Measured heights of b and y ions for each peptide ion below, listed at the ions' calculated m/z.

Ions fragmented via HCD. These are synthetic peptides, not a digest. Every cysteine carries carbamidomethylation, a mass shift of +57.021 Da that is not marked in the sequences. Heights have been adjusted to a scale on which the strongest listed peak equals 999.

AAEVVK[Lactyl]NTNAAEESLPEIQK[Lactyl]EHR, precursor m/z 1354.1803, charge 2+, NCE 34
-----
143.081 <213> [b2]
175.119 <390> [y1]
272.124 <599> [b3]
312.178 <261> [y2]
371.193 <705> [b4]
470.261 <225> [b5]
641.337 <207> [y4]
882.479 <228> [y6]
1108.575 <999> [y8]
1308.691 <220> [y10]
1437.733 <177> [y11]
-----

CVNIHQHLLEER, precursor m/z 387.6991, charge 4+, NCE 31
-----
175.119 <805> [y1]
260.106 <81> [b2]
273.648 <34> [y4^2+]
297.141 <33> [b7^3+]
304.162 <569> [y2]
330.190 <69> [y5^2+]
334.836 <12> [b8^3+]
354.521 <76> [y8^3+]
374.149 <83> [b3]
392.216 <118> [y9^3+]
398.719 <38> [y6^2+]
430.230 <262> [y10^3+]
433.204 <999> [y3]
445.208 <461> [b7^2+]
463.253 <206> [y11^3+]
487.233 <39> [b4]
501.751 <55> [b8^2+]
531.278 <444> [y8^2+]
546.288 <726> [y4]
587.820 <140> [y9^2+]
624.292 <58> [b5]
644.841 <172> [y10^2+]
659.372 <243> [y5]
752.351 <108> [b6]
796.431 <148> [y6]
889.410 <49> [b7]
924.490 <56> [y7]
-----

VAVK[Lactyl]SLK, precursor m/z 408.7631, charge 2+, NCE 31
-----
147.113 <155> [y1]
171.113 <534> [b2]
260.197 <34> [y2]
270.181 <24> [b3]
279.168 <5> [b5^2+]
323.710 <114> [y5^2+]
347.229 <191> [y3]
359.229 <67> [y6^2+]
470.297 <12> [b4]
547.345 <400> [y4]
557.329 <9> [b5]
646.413 <969> [y5]
717.451 <999> [y6]
-----

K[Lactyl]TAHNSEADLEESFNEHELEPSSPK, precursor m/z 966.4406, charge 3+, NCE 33
-----
147.113 <118> [y1]
244.166 <999> [y2]
302.171 <70> [b2]
331.198 <131> [y3]
373.208 <122> [b3]
510.267 <123> [b4]
512.259 <216> [y9^2+]
513.728 <300> [b9^2+]
515.282 <878> [y5]
624.310 <152> [b5]
633.802 <132> [y11^2+]
644.325 <199> [y6]
750.852 <99> [y13^2+]
757.409 <260> [y7]
840.385 <171> [b7]
886.452 <376> [y8]
911.422 <168> [b8]
1006.435 <113> [b17^2+]
1023.511 <468> [y9]
1026.449 <491> [b9]
1070.956 <349> [b18^2+]
1139.533 <246> [b10]
1152.553 <106> [y10]
1192.020 <528> [b20^2+]
1240.546 <80> [b21^2+]
1266.596 <212> [y11]
1268.575 <206> [b11]
1397.618 <162> [b12]
1413.664 <151> [y12]
1631.718 <96> [b14]
-----

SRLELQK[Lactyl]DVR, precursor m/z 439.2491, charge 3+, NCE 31
-----
175.119 <379> [y1]
179.116 <1> [b3^2+]
195.111 <2> [y3^2+]
243.637 <71> [b4^2+]
244.140 <173> [b2]
274.187 <853> [y2]
295.169 <126> [y4^2+]
300.179 <50> [b5^2+]
357.224 <102> [b3]
359.198 <31> [y5^2+]
389.214 <531> [y3]
415.740 <34> [y6^2+]
464.267 <24> [b7^2+]
480.261 <5> [y7^2+]
486.267 <999> [b4]
589.330 <686> [y4]
599.351 <444> [b5]
614.854 <7> [y9^2+]
717.389 <184> [y5]
727.410 <273> [b6]
830.473 <9> [y6]
1042.553 <13> [b8]
-----

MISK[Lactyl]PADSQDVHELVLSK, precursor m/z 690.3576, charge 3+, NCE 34
-----
147.113 <194> [y1]
234.145 <383> [y2]
245.132 <283> [b2]
315.170 <31> [b5^2+]
332.164 <70> [b3]
347.229 <297> [y3]
446.297 <98> [y4]
532.280 <65> [b4]
559.381 <106> [y5]
627.838 <91> [y11^2+]
685.352 <94> [y12^2+]
688.424 <103> [y6]
720.870 <86> [y13^2+]
769.396 <999> [y14^2+]
825.483 <213> [y7]
869.455 <53> [y15^2+]
912.971 <21> [y16^2+]
924.551 <113> [y8]
1039.578 <147> [y9]
1167.637 <23> [y10]
1254.669 <143> [y11]
1369.696 <117> [y12]
1440.733 <60> [y13]
1537.786 <294> [y14]
-----

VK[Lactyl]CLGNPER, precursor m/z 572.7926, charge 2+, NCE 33
-----
175.119 <304> [y1]
300.192 <734> [b2]
304.162 <29> [y2]
401.214 <414> [y3]
515.257 <136> [y4]
572.279 <999> [y5]
685.363 <971> [y6]
-----

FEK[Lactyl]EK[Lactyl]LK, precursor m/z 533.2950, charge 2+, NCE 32
-----
147.113 <279> [y1]
260.197 <154> [y2]
277.118 <324> [b2]
395.239 <189> [y5^2+]
403.700 <4> [b5^2+]
459.761 <51> [y6^2+]
460.313 <281> [y3]
477.234 <120> [b3]
589.356 <422> [y4]
606.277 <27> [b4]
789.472 <999> [y5]
806.393 <41> [b5]
918.514 <356> [y6]
-----

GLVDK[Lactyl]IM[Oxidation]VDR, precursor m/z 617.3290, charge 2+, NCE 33
-----
171.113 <512> [b2]
175.119 <543> [y1]
270.181 <116> [b3]
290.146 <109> [y2]
385.208 <50> [b4]
389.214 <195> [y3]
425.229 <63> [y6^2+]
482.742 <80> [y7^2+]
532.276 <53> [y8^2+]
536.250 <520> [y4]
585.324 <408> [b5]
649.334 <695> [y5]
849.450 <364> [y6]
964.477 <999> [y7]
1063.545 <268> [y8]
-----

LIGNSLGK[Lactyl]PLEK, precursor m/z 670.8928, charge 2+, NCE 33
-----
147.113 <87> [y1]
227.175 <215> [b2]
276.155 <109> [y2]
284.197 <47> [b3]
389.239 <23> [y3]
398.240 <18> [b4]
428.250 <199> [b8^2+]
485.272 <40> [b5]
486.292 <999> [y4]
686.408 <108> [y5]
743.430 <514> [y6]
856.514 <208> [y7]
943.546 <203> [y8]
1057.589 <110> [y9]
1114.610 <721> [y10]
1227.694 <41> [y11]
-----